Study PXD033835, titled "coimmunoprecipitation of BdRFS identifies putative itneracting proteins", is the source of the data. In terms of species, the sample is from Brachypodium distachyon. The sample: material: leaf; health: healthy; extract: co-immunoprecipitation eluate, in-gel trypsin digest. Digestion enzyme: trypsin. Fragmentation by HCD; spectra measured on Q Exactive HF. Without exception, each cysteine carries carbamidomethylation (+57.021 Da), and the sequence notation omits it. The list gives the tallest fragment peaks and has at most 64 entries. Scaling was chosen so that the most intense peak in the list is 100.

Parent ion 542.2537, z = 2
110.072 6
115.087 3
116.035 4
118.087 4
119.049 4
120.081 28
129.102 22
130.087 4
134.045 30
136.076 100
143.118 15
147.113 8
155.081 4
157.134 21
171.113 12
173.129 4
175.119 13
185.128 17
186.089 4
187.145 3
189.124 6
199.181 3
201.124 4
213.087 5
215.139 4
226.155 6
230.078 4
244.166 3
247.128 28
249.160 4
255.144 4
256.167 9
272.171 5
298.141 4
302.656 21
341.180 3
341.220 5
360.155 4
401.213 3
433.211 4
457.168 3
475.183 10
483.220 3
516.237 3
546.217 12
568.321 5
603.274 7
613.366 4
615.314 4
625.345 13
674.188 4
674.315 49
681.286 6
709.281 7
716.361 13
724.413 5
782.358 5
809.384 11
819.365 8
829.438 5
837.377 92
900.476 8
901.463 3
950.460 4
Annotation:
134.045 y1 +D
247.128 y2 +I
226.155 b2 +KP
341.180 b3 +D
603.274 b5 +FD
674.315 b6 +A
837.377 b7 +Y
950.460 b8 +I
116.035 y1-H2O
819.365 b7-H2O
809.384 a7
213.087 internal-PD
360.155 internal-PDF
475.183 internal-PDFD
546.217 internal-PDFDA
709.281 internal-PDFDAY
120.081 imm F
136.076 imm Y
Likeliest peptide: KPDFDAYID [99%]
Chemical formula: C50H70N10O17; Calculated mass: 1082.4920 Da; Share of listed intensity explained: 57%; Bond coverage: 6 of 8; Protein's organism: Brachypodium distachyon; Neutral mass: 1082.493 Da; Peptide ends: one end was not made by the enzyme; Order not fixed by the main ion series: K1-P2, F4-D5